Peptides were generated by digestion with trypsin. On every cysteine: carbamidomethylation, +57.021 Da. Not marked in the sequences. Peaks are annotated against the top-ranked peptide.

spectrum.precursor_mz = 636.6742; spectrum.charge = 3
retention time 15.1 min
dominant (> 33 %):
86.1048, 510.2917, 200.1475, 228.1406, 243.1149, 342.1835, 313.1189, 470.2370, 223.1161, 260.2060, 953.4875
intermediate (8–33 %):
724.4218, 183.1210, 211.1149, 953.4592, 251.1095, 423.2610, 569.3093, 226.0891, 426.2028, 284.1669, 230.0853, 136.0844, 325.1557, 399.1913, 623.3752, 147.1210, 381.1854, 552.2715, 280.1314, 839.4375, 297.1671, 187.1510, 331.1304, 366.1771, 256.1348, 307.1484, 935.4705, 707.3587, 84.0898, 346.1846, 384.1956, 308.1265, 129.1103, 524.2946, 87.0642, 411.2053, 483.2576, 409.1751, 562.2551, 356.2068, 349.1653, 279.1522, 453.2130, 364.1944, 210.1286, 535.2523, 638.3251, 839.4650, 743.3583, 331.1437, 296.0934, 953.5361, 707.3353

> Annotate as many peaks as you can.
[(260.2060, "y2"), (423.2610, "y3"), (510.2917, "y4"), (623.3752, "y5"), (724.4218, "y6"), (839.4375, "y7"), (953.4875, "y8"), (228.1406, "b2"), (342.1835, "b3"), (470.2370, "b4"), (569.3093, "b5"), (743.3583, "b7"), (935.4705, "y8-H2O"), (210.1286, "b2-H2O"), (211.1149, "b2-NH3"), (325.1557, "b3-NH3"), (453.2130, "b4-NH3"), (552.2715, "b5-NH3"), (638.3251, "b6-H2O"), (313.1189, "int. NDT-H2O"), (331.1304, "int. NDT")]

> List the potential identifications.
{"NLNQVSSVINDTISYLK": "99%"}